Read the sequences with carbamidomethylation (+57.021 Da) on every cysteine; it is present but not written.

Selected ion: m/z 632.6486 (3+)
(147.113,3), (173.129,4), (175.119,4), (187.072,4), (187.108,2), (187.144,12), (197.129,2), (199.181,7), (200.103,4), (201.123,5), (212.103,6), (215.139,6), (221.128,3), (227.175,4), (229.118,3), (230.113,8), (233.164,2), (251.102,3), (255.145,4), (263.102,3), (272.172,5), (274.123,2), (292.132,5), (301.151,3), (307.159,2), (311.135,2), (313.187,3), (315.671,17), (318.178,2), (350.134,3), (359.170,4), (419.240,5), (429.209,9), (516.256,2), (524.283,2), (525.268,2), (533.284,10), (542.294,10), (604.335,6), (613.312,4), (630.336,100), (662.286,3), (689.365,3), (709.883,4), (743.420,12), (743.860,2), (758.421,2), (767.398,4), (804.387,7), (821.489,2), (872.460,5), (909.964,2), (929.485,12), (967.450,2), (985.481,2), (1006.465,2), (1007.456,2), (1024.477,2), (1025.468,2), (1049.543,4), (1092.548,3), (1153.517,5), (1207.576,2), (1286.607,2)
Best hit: TQAQIFDYGEIPNFPR
Confidence: 0.99
PTMs: none | Molecular formula: C87H126N22O26 | Error: +1.4 ppm | Explained intensity: 72% | Species: Homo sapiens | Residues whose order the peaks leave open: T1-Q2
Assignments:
ion	m/z
y5	630.336
y5²⁺	315.671
y6	743.420
y8	929.485
b5	542.294
y4	533.284
b4	429.209
b2	230.113
b7	804.387
b2-H2O	212.103
y7	872.460
y2	272.172
y3	419.240
b10	1153.517
y2-NH3	255.145
y5-NH3	613.312
internal-GE	187.072
internal-QA	200.103
internal-PNF	359.170
y1	175.119
b3	301.151
internal-YGE	350.134
internal-FD	263.102
b6	689.365
internal-AQI	313.187
y9	1092.548
b9	1024.477
y4-NH3	516.256
b9-NH3	1007.456
y5-NH3²⁺	307.159
b5-NH3	525.268
b9-H2O	1006.465
b8	967.450
b5-H2O	524.283
y10	1207.576

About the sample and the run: The biological source of the sample is Homo sapiens. The sample: strain: NB4; material: cells; medium: RPMI-1640; method: label-free nanoLC-MS/MS, Q Exactive, Top10 HCD. Fragmentation was done with HCD.